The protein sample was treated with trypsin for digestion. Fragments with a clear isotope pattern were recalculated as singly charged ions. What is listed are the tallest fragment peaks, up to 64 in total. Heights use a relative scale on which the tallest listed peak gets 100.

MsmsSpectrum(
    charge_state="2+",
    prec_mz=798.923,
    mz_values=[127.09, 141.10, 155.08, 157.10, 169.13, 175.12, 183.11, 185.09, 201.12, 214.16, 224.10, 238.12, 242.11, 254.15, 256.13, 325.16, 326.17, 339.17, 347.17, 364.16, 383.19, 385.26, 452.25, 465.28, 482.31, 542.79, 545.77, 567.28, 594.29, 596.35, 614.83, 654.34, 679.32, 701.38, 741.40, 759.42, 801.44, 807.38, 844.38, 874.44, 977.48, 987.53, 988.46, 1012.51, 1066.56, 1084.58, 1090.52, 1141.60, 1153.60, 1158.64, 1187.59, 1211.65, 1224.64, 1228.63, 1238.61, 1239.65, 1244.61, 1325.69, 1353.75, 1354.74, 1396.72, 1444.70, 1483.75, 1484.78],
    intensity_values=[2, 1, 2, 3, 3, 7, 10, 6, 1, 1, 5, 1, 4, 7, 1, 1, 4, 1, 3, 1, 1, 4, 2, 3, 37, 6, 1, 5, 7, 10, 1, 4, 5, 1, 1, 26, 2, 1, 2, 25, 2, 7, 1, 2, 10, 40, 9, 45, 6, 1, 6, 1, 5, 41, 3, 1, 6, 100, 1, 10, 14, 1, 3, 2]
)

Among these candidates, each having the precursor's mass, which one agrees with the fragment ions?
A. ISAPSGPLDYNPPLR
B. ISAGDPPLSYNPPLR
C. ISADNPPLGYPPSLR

A, sequence ISAPSGPLDYNPPLR. Count of matched b and y ions: 16 for A, 9 for B and 5 for C.

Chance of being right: 99%
Ions assigned:
127.09 → int. GP-CO
155.08 → int. GP
157.10 → int. PS-CO
175.12 → y1
183.11 → b2-H2O
185.09 → int. PS
201.12 → b2
224.10 → int. PSG-H2O
238.12 → int. SAP-H2O
242.11 → int. PSG
254.15 → b3-H2O
256.13 → int. SAP
326.17 → int. PLD
339.17 → int. PSGP
383.19 → int. GPLD
385.26 → y3
452.25 → int. PSGPL
465.28 → y4-NH3
482.31 → y4
542.79 → y9++
567.28 → int. PSGPLD
596.35 → y5
614.83 → y11++
654.34 → y12-H2O++
759.42 → y6
874.44 → y7
987.53 → y8
1066.56 → y9-H2O
1084.58 → y9
1141.60 → y10
1228.63 → y11
1325.69 → y12
1396.72 → y13
1483.75 → y14